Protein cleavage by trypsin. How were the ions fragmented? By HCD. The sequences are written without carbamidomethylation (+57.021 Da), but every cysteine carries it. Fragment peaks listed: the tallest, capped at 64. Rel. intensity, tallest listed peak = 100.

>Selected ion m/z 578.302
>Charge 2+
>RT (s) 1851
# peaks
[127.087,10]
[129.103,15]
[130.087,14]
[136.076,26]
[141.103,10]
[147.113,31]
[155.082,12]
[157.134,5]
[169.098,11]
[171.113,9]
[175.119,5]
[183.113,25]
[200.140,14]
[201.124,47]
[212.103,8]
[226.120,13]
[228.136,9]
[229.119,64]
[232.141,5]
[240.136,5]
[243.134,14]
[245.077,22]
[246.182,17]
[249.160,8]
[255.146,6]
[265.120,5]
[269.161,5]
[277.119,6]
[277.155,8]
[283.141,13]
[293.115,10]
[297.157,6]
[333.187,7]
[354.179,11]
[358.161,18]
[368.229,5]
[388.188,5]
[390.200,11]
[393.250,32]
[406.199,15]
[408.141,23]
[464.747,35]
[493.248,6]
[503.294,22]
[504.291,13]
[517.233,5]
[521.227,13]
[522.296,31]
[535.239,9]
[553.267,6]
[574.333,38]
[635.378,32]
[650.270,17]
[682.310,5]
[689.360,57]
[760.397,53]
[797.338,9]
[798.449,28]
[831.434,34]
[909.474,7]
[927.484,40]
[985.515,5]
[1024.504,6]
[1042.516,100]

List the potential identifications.
IDEYIEFVK (confident, 99%)

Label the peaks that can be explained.
mz,ion
1042.516,y8
229.119,b2
201.124,a2
927.484,y7
393.250,y3
635.378,y5
147.113,y1
522.296,y4
798.449,y6
136.076,Imm-Y
408.141,int(DEY)
245.077,int(DE)
358.161,b3
246.182,y2
406.199,int(EYI)
129.103,y1-18
130.087,y1-17
243.134,int(IE)
521.227,b4
293.115,int(EY)
535.239,int(EYIE)
249.160,int(YI-28)
277.155,int(YI)
909.474,y7-18
277.119,int(EF)
553.267,int(YIEF)
1024.504,y8-18
265.120,int(EY-28)
388.188,int(EYI-18)

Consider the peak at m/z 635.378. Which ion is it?
Peak m/z 635.378 -> y5: the last 5 residues (IEFVK), charge 1+.

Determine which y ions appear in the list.
y1, y2, y3, y4, y5, y6, y7 and y8.

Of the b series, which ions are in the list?
b2, b3 and b4.

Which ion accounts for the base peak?
m/z 1042.516 is assigned as y8, that is, the last 8 residues (DEYIEFVK), charge 1+.